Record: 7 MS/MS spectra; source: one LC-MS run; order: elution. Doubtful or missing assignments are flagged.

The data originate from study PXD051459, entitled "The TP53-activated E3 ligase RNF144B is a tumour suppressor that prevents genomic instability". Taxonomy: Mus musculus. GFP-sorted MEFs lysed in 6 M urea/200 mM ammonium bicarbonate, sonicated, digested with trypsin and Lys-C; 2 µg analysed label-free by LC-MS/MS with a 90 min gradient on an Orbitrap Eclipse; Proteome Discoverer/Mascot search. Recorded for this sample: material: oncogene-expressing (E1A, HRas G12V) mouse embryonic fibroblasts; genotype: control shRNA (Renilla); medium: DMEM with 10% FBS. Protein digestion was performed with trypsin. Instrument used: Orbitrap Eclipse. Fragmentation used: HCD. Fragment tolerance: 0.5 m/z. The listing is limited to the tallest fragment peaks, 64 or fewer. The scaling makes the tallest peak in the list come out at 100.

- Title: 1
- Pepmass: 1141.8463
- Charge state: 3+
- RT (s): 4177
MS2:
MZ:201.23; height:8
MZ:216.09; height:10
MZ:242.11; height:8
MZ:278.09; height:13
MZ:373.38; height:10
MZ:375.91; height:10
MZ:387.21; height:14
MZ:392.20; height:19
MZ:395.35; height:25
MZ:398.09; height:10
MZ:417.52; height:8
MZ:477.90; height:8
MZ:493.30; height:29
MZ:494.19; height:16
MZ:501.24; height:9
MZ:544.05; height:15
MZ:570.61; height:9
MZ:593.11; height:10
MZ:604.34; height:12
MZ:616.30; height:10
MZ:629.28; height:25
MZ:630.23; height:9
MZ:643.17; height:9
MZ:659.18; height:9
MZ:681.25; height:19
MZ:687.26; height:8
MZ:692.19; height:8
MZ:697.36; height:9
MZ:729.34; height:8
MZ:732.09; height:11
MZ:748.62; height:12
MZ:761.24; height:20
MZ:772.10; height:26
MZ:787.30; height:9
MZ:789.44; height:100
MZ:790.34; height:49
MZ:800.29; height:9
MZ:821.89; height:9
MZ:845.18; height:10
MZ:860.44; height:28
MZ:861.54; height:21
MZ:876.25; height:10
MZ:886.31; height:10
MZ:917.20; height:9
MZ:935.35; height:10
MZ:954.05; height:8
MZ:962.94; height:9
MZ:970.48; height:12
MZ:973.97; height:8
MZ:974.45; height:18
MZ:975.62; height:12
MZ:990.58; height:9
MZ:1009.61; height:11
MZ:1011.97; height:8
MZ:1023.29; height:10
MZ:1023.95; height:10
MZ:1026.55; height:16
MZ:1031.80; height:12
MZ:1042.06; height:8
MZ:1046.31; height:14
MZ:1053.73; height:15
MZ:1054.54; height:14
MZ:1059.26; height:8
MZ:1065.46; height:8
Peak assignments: {"278.09": "y2", "392.20": "y3", "493.30": "y4", "789.44": "y7", "395.35": "y7^2", "860.44": "y8", "974.45": "y9", "201.23": "b2", "687.26": "b6", "790.34": "y7 13C", "975.62": "y9 13C"}
Top candidate: AEEEDLRNEVLQFNTNC[Carbamidomethyl]PEC[Carbamidomethyl]NAPAQTNMK at M+1 [highly likely, 90%]; else AEEEDLRNEVLQFNTNC[Carbamidomethyl]PEC[Carbamidomethyl]N[Deamidated]APAQTNMK [less likely, 5%]
The 1 Da shift has two readings: isotope or deamidation.
PTMs: carbamidomethylation on C17 and carbamidomethylation on C20
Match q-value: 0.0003
Species: Mus musculus
Observed mass: 3422.517 Da (M+1 peak)

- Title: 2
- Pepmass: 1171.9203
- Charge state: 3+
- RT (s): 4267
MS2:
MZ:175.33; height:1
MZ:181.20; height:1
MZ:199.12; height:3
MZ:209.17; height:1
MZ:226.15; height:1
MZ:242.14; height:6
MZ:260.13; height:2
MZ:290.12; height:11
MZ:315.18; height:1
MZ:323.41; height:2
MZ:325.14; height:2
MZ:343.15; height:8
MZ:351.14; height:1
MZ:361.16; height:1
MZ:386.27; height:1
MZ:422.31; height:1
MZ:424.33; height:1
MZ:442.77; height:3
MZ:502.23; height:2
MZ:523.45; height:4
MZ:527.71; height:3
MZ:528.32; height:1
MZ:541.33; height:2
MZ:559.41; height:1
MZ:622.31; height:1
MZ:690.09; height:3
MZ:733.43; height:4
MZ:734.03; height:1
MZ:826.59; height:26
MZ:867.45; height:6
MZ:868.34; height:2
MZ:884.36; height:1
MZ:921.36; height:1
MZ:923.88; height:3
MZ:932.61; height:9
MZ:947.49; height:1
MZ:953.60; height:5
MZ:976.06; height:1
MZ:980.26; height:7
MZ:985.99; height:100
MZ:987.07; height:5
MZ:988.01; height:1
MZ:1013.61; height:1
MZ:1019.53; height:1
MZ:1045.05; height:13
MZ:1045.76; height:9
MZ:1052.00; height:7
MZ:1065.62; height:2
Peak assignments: {"290.12": "y2", "442.77": "y7^2", "527.71": "y9^2", "690.09": "y12^2", "733.43": "y13^2", "932.61": "y17^2", "1045.05": "y19^2", "953.60": "y27^3", "985.99": "y28^3", "1052.00": "y30^3", "260.13": "b3", "867.45": "y7-NH3", "242.14": "b3-H2O", "343.15": "b4-H2O", "868.34": "y7-NH3 13C"}
Top candidate: TASTPTPPQTGGSLEPQPN[Deamidated]GESPQVAVIIRPDDR [about even, 40%]
Observed mass: 3512.739 Da

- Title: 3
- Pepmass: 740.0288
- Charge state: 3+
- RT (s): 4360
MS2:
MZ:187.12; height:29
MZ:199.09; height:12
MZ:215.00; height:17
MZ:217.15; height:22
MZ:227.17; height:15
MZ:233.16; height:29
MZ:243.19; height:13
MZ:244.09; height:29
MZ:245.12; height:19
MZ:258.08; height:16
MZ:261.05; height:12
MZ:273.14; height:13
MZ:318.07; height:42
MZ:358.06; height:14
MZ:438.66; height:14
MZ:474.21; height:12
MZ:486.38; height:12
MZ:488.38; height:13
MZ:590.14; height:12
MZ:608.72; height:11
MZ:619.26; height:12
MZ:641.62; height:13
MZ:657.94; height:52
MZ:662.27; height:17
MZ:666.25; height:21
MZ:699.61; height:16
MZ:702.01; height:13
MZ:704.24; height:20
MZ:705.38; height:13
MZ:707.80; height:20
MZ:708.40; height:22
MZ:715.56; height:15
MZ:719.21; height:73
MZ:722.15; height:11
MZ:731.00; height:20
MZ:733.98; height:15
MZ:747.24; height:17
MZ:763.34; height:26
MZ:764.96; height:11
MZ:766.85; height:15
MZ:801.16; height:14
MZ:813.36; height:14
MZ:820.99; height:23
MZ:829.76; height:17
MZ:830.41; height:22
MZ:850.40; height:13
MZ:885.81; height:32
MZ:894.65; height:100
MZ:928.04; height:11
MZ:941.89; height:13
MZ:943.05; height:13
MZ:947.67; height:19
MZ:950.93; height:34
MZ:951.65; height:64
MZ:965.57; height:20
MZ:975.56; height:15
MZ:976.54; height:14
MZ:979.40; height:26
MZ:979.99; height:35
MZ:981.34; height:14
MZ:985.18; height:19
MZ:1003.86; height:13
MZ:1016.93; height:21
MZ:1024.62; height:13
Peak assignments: {"244.09": "y2", "486.38": "y4", "975.56": "y8", "488.38": "y8^2", "657.94": "y11^2", "708.40": "y12^2", "894.65": "y15^2", "950.93": "y16^2", "187.12": "b2", "318.07": "b3"}
Top candidate: DAMLEN[Deamidated]QTPELFQDVNKPK [highly likely, 85%]; else DAMLENQ[Deamidated]TPELFQDVNKPK [less likely, 15%]
The fragments leave the site open.
PTMs: deamidation on N6
Species: Mus musculus
Observed mass: 2217.065 Da

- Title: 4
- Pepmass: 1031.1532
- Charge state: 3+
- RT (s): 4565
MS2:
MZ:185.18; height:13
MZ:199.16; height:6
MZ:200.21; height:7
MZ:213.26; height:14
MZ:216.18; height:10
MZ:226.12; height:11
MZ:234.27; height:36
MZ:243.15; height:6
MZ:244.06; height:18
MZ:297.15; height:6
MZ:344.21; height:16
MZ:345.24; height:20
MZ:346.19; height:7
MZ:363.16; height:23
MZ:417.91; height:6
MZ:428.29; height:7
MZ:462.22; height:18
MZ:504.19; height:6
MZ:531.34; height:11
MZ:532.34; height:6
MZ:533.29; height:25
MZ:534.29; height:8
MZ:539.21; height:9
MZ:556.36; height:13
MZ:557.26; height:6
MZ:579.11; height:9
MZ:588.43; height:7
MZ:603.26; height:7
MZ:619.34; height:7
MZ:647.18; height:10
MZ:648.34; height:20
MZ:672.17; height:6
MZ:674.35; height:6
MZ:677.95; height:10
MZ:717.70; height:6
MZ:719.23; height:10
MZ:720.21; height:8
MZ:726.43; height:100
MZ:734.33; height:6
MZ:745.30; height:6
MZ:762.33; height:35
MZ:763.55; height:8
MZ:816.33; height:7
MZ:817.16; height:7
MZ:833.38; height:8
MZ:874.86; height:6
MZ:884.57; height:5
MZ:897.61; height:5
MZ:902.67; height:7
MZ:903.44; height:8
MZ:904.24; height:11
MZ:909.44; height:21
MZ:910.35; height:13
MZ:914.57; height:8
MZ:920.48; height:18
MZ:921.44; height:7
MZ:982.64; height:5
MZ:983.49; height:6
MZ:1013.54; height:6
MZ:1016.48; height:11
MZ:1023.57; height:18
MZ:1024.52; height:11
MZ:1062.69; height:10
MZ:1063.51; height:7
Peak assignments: {"234.27": "y2", "363.16": "y3", "462.22": "y4", "533.29": "y5", "648.34": "y6", "762.33": "y7", "909.44": "y8", "1023.57": "y9", "213.26": "b2", "428.29": "b4", "556.36": "b5", "833.38": "b7", "920.48": "b8", "726.43": "b13^2", "216.18": "y2-H2O", "345.24": "y3-H2O", "539.21": "b5-NH3", "816.33": "b7-NH3", "903.44": "b8-NH3", "982.64": "b18-H2O^2", "185.18": "a2", "534.29": "y5 13C", "557.26": "b5 13C", "910.35": "y8 13C", "921.44": "b8 13C", "1024.52": "y9 13C"}
Top candidate: VITNQYNSPTGLYSSENISNFNN[Deamidated]AVESK [more likely than not, 80%]; else VITNQYNSPTGLYSSENISNFN[Deamidated]NAVESK [less likely, 20%]
The fragments leave the site open.
Species: Mus musculus
Observed mass: 3090.438 Da

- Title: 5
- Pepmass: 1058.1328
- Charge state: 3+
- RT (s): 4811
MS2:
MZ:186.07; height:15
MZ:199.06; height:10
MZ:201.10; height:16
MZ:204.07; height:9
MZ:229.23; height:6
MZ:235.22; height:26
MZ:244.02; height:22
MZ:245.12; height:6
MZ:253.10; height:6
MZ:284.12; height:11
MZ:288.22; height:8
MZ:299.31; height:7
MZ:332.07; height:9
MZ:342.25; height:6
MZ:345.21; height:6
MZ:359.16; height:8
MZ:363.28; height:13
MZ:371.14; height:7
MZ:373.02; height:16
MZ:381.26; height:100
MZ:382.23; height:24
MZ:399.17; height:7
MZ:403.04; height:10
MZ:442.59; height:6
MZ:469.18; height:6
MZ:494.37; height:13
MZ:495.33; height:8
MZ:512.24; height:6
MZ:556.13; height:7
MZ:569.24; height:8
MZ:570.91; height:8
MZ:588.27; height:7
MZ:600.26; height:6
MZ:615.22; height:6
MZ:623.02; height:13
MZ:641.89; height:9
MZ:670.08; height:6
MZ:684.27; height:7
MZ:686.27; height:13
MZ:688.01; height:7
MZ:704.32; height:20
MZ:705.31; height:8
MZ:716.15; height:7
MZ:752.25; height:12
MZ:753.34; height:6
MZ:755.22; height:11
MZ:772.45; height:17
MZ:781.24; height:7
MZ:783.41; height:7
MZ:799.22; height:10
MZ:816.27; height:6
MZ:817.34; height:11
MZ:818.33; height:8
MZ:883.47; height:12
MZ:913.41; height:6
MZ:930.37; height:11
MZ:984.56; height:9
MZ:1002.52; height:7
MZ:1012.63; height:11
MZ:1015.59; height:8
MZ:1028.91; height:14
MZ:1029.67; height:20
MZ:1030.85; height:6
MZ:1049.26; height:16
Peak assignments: {"284.12": "y2", "381.26": "y3", "494.37": "y4", "752.25": "y6", "883.47": "y7", "1012.63": "y8", "1028.91": "y18^2", "244.02": "b3", "373.02": "b4", "704.32": "b7", "817.34": "b8", "930.37": "b9", "799.22": "b8-H2O", "382.23": "y3 13C", "705.31": "b7 13C", "753.34": "y6 13C"}
Top candidate: TAAESEDILANAN[Deamidated]GDDLVEDDEMEEIPHK at M+1 [more likely than not, 80%]; else TAAESEDILAN[Deamidated]ANGDDLVEDDEMEEIPHK at M+1 [less likely, 10%]
Species: Mus musculus
Observed mass: 3171.377 Da (M+1 peak)

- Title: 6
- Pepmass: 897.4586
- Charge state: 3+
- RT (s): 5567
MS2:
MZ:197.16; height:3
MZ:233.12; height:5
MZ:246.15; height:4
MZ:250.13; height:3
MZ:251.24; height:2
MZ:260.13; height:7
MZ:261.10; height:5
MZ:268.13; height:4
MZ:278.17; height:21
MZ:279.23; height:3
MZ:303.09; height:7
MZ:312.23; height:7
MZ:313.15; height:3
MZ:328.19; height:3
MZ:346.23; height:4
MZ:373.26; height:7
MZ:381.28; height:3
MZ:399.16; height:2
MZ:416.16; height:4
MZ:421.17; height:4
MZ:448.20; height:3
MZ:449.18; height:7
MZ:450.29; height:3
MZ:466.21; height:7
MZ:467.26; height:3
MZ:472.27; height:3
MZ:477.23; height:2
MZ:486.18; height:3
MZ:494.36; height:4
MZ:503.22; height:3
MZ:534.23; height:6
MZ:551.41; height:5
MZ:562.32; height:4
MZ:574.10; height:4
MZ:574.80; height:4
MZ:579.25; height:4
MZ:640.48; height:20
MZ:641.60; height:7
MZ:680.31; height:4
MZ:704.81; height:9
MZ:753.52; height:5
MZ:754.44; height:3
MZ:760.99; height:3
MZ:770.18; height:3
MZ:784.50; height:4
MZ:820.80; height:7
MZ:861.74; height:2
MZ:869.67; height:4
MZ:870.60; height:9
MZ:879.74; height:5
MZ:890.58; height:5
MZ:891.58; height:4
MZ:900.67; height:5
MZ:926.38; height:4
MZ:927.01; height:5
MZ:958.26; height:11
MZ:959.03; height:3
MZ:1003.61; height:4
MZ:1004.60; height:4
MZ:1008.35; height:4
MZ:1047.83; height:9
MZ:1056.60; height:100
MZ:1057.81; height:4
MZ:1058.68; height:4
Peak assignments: {"373.26": "y3", "472.27": "y4", "640.48": "y6", "753.52": "y7", "890.58": "y8", "1003.61": "y9", "958.26": "y16^2", "1056.60": "y18^2", "704.81": "y18^3", "278.17": "b2", "466.21": "b4", "579.25": "b5", "1047.83": "y18-H2O^2", "448.20": "b4-H2O", "449.18": "b4-NH3", "250.13": "a2", "641.60": "y6 13C", "754.44": "y7 13C", "891.58": "y8 13C"}
Top candidate: YNMGLPVDFDQYN[Deamidated]ELHLPAVILK [about even, 60%]; else YNMGLPVDFDQ[Deamidated]YNELHLPAVILK [less likely, 15%]
The fragments leave the site open.
Observed mass: 2689.354 Da

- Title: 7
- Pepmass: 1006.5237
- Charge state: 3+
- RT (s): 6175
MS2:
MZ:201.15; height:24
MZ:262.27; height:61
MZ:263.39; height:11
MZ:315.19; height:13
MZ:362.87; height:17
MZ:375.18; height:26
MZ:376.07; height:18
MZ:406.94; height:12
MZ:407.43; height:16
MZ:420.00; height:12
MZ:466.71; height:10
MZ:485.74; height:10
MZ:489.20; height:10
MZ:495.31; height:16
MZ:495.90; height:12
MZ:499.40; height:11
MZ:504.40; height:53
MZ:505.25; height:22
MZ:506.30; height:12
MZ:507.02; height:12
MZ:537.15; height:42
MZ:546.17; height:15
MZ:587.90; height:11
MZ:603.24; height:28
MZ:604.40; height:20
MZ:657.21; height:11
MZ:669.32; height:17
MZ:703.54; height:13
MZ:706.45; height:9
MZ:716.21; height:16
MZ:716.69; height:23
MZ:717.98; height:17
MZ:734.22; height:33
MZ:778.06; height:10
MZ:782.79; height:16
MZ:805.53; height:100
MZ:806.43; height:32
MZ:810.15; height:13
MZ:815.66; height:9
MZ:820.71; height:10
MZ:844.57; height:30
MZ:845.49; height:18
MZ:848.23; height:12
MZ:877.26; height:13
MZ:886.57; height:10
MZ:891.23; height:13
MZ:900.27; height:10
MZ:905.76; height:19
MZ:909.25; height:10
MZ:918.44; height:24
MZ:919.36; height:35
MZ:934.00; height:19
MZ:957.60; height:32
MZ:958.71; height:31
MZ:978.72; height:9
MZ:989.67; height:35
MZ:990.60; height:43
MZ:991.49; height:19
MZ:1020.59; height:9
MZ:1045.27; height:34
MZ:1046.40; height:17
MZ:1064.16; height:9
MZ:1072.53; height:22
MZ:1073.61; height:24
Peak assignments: {"262.27": "y2", "375.18": "y3", "504.40": "y4", "603.24": "y5", "716.69": "y6", "844.57": "y7", "957.60": "y8", "891.23": "y16^2", "407.43": "b4", "805.53": "b8", "918.44": "b9", "989.67": "b10", "546.17": "b11^2", "734.22": "y13^2 or b7", "505.25": "y4 13C", "806.43": "b8 13C", "845.49": "y7 13C"}
Top candidate: VVHAVEVALATFNAESN[Deamidated]GSYLQLVEISR [more likely than not, 70%]; else VVHAVEVALATFN[Deamidated]AESNGSYLQLVEISR [less likely, 25%]
The fragments leave the site open.
Species: Bos taurus
Observed mass: 3016.549 Da